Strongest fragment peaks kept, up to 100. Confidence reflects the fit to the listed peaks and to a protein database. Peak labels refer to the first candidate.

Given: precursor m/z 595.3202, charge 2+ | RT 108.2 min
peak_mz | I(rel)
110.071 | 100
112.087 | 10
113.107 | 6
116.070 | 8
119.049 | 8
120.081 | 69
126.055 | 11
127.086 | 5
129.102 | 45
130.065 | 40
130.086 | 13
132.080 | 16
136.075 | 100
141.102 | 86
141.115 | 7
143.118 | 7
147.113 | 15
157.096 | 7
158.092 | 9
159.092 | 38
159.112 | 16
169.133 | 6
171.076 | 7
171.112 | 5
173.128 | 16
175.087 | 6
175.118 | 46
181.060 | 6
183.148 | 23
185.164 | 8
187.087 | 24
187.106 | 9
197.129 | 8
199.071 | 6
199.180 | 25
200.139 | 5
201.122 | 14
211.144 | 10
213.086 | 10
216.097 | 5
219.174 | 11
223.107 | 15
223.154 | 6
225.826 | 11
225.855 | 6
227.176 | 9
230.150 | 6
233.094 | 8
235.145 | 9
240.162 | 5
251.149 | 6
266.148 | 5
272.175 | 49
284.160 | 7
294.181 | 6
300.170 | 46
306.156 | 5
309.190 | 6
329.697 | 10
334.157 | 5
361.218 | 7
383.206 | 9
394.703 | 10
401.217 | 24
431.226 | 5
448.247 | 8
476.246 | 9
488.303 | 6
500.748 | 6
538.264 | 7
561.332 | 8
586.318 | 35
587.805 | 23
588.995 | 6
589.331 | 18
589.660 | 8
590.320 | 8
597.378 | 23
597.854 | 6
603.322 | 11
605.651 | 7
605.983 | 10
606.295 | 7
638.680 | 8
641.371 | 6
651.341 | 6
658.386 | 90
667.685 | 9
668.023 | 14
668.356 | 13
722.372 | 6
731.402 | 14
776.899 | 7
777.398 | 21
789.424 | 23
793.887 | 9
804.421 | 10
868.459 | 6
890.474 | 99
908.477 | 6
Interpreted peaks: 175.118: y1 +R | 361.218: y3 +SV | 448.247: y4 +S | 561.332: y5 +I | 658.386: y6 +P | 329.697: y6++ | 789.424: y7 +M | 890.474: y8 +T | 300.170: b2 +LW | 401.217: b3 +T | 158.092: y1-NH3 | 431.226: y4-NH3 | 383.206: b3-H2O | 272.175: a2 | 586.318: p-H2O++ | 112.087: immonium R-NH3 | 159.092: immonium W
Potential peptides:
1) LWTMPISSVR [secure]
Chemical formula: C54H88N14O14S
Theoretical neutral mass: 1188.6325 Da
Intensity explained: 30%
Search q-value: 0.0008
Source protein: Protein polybromo-1 (PBRM1, Q86U86)
Location: 1075-1084
Protein's organism: Homo sapiens
Observed mass: 1188.626 Da
Residues whose order the peaks leave open: L1-W2, S8-V9

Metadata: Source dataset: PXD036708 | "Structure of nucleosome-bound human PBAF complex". Sample organism: Homo sapiens. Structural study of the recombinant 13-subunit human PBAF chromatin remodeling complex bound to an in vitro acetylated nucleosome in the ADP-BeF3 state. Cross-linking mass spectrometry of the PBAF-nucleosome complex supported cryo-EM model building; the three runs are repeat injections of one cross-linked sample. Experimental condition: strain: Expi293F; material: purified recombinant PBAF complex bound to acetylated nucleosome; treatment: DSS cross-linking with ADP-BeF3. The peptides result from digestion with trypsin. Fragmentation was carried out by HCD, with Q Exactive as the instrument.